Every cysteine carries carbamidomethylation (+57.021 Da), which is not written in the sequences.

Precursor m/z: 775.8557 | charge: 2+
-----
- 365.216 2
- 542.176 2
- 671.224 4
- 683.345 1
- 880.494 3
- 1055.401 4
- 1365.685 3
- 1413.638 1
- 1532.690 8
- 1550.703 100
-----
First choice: HSSDDEPFSALAFK
How sure: 90%
Other candidates: n/a
Formula: C69H99N17O24
Mass error: -5.2 ppm
Explained intensity: 90%
Neutral mass: 1549.697 Da
Identified fragments: 365.216 [y3]; 542.176 [b5]; 671.224 [b6]; 880.494 [y8]; 1055.401 [b10-H2O]; 1413.638 [y13]; 1550.703 [precursor]

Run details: Digestion of the proteins employed trypsin.